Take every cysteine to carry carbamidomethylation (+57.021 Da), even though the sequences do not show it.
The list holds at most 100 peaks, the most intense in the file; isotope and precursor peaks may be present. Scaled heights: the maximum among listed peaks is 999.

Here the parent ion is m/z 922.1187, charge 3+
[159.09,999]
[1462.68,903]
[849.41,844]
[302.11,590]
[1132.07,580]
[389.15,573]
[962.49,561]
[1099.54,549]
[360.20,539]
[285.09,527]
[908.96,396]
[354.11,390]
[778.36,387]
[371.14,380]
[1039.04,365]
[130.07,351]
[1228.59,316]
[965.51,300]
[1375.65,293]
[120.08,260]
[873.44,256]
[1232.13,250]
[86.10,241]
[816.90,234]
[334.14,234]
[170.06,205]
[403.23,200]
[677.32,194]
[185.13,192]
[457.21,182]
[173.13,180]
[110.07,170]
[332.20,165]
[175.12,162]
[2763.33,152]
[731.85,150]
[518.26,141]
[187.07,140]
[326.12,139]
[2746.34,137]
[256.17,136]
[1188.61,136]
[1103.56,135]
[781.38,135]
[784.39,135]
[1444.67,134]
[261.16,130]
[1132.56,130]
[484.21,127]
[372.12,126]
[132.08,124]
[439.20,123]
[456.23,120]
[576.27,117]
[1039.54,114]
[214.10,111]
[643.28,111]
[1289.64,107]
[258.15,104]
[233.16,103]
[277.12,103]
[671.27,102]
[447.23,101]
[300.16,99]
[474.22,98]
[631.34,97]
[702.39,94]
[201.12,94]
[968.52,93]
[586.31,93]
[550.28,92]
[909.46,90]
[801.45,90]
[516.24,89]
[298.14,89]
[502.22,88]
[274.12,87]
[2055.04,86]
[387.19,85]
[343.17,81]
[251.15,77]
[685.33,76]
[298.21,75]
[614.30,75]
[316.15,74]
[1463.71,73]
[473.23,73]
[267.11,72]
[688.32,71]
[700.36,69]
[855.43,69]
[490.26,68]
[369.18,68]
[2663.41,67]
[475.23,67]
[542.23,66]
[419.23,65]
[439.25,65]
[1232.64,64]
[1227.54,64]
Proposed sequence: WDSLGEFLALAVSFEHLATTTDNAR
Match probability: 99%
Mods: none; Calculated mass: 2763.3504 Da; Bonds covered: 22 of 24
Peaks accounted for: immonium L/I at 86.10 | immonium H at 110.07 | immonium F at 120.08 | immonium W at 159.09 | y_1 at 175.12 | internal-SL at 201.12 | internal-FL-CO at 233.16 | internal-HL at 251.15 | internal-ALA at 256.17 | internal-SLG at 258.15 | internal-FL at 261.16 | internal-EH at 267.11 | a_2 at 274.12 | internal-EF at 277.12 | internal-LAL at 298.21 | internal-LGE at 300.16 | b_2 at 302.11 | internal-DSL at 316.15 | y_3-NH3 at 343.17 | y_3 at 360.20 | b_3-H2O at 371.14 | b_3 at 389.15 | internal-LGEF at 447.23 | y_4-H2O at 457.21 | y_9-NH3++ at 473.23 | b_4-H2O at 484.21 | b_4 at 502.22 | y_10++ at 550.28 | y_5 at 576.27 | y_6 at 677.32 | y_13++ at 731.85 | y_7 at 778.36 | y_14++ at 781.38 | y_15++ at 816.90 | y_8 at 849.41 | y_16++ at 873.44 | y_17++ at 908.96 | y_17++ 13C at 909.46 | y_9 at 962.49 | y_18++ at 965.51 | y_19++ at 1039.04 | y_19++ 13C at 1039.54 | y_10 at 1099.54 | y_20++ at 1103.56 | y_21++ at 1132.07 | y_21++ 13C at 1132.56 | y_22++ at 1188.61 | y_11 at 1228.59 | y_23++ at 1232.13 | y_23++ 13C at 1232.64 | y_24++ at 1289.64 | y_12 at 1375.65 | y_13-H2O at 1444.67 | y_13 at 1462.68

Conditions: Organism: Streptomyces globisporus. Sample details: material: mycelium; setting: rhizosphere isolate of wild medicinal plants; medium: ISP-4 broth; time: 3 days growth; extract: intracellular proteins, tryptic digest. The digest was prepared with trypsin. What were the spectra measured on? TripleTOF 5600.